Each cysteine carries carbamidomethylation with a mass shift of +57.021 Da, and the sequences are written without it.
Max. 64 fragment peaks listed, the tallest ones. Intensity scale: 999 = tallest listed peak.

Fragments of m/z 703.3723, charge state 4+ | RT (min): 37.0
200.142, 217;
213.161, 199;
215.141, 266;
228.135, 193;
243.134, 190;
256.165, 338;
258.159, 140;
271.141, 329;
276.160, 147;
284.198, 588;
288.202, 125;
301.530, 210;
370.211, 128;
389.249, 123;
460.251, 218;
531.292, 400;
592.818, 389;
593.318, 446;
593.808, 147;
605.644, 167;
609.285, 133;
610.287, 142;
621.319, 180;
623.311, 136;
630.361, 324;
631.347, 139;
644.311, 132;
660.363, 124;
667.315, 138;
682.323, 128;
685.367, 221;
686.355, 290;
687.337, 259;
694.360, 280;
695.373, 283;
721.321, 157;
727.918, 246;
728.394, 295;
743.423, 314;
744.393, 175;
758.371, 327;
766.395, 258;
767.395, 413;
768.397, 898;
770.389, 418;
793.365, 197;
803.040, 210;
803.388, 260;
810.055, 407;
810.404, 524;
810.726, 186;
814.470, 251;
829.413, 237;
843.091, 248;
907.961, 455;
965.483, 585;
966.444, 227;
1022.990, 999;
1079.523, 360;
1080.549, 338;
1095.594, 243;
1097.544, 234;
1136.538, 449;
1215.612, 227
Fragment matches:
| m/z | ion |
|---|---|
| 460.251 | y(4) |
| 531.292 | y(5) +A |
| 630.361 | y(6) +V |
| 814.470 | y(8) +AL |
| 907.961 | y(17)^2+ |
| 605.644 | y(17)^3+ |
| 965.483 | y(18)^2+ +D |
| 1022.990 | y(19)^2+ +D |
| 682.323 | y(19)^3+ |
| 1079.523 | y(20)^2+ +I |
| 1136.538 | y(21)^2+ +N |
| 810.055 | y(22)^3+ +K[+27.9949] |
| 843.091 | y(23)^3+ +V |
| 284.198 | b(3) +AVI |
| 621.319 | b(12)^2+ |
| 592.818 | y(11)-NH3^2+ |
| 228.135 | int. VAG |
| 370.211 | int. VK[+27.9949]N |
| 593.318 | y(11)-NH3^2+ 13C |
Suggested sequence: AVIVK[+27.9949]NIDDGTSDRPYSHALVAGIDR, 40%; or anything else, 60%
Observed mass: 2809.460 Da

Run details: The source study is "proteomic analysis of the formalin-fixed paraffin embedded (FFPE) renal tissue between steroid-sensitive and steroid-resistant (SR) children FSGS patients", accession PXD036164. The material is from Homo sapiens. Sample details: material: kidney biopsy, formalin-fixed paraffin-embedded; clinical group: focal segmental glomerulosclerosis (children). The digestion used trypsin. Note that the data were acquired on Q Exactive HF with HCD fragmentation.